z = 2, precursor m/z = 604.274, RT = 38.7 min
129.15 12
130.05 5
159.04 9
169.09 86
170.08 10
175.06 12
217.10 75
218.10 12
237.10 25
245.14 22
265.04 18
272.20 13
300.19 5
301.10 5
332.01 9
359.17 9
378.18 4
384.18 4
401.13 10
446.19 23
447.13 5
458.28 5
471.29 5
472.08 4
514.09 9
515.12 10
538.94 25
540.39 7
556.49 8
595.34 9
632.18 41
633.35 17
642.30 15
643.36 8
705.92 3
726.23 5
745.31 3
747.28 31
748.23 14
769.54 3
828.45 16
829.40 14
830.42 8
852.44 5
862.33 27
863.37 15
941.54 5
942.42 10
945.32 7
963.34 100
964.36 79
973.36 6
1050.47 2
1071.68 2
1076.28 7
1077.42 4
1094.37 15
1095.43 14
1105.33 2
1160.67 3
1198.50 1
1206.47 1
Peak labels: [(159.04, "imm(W)"), (175.06, "y1"), (217.10, "a2"), (245.14, "b2"), (272.20, "y2"), (359.17, "y3"), (446.19, "y4"), (447.13, "y4 iso1"), (595.34, "prec-H2O++"), (632.18, "y5"), (633.35, "y5 iso1"), (747.28, "y6"), (748.23, "y6 iso1"), (862.33, "y7"), (863.37, "y7 iso1"), (945.32, "y8-H2O"), (963.34, "y8"), (964.36, "y8 iso1"), (1076.28, "y9-H2O"), (1094.37, "y9")]
Putative IDs:
* LMTDDWSSPR 0.99
Elemental formula: C51H78N14O18S | Monoisotopic mass: 1206.5339 Da | Backbone bonds with an ion: 9 of 9 | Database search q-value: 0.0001 | Measured neutral mass: 1206.533 Da

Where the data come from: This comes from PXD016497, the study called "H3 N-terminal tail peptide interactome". In terms of species, the sample is from Xenopus laevis. Recorded for this sample: material: egg extract; extract: biotinylated H3.3 N-terminal tail peptide pull-down, streptavidin beads. The sample was digested using trypsin. Acquisition: HCD on Orbitrap Fusion. Fragment m/z values are accurate only to about 0.5.